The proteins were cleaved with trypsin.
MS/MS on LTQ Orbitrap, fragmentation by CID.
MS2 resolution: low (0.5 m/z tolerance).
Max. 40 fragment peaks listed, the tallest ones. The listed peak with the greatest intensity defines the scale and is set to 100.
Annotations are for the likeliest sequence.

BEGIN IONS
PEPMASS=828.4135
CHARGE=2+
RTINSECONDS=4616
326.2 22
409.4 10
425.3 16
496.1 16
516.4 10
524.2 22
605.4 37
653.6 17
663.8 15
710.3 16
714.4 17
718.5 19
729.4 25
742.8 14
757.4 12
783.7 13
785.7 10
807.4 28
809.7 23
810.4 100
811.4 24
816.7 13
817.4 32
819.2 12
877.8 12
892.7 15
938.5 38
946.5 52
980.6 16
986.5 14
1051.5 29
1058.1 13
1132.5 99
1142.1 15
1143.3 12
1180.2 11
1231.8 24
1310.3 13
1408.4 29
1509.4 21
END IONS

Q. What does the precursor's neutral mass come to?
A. 1654.812 Da, which is the difference m/z − 1.00728 multiplied by 2.

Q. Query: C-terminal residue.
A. K (lysine).

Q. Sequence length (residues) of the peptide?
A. It contains 14 residues.

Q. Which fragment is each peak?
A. 605.4 -> y5 | 718.5 -> y6 +L | 946.5 -> y8 +DI | 1132.5 -> y9 +W | 1231.8 -> y10 +V | 729.4 -> y12^2 +PE | 425.3 -> b4 | 524.2 -> b5 +V | 710.3 -> b6 +W | 938.5 -> b8 +DI | 1051.5 -> b9 +L | 1408.4 -> b12 +EEV | 807.4 -> b7-H2O | 496.1 -> a5 | 819.2 -> prec-H2O^2

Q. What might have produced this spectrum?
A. (-17.03)-QSPEVWDILEEVTK (secure, 99%)

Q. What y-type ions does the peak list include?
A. y5, y6, y8, y9, y10 and y12.

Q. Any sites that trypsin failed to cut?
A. No, none.

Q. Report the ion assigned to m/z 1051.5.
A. At m/z 1051.5: b9, corresponding to the first 9 residues (QSPEVWDIL), charge 1+.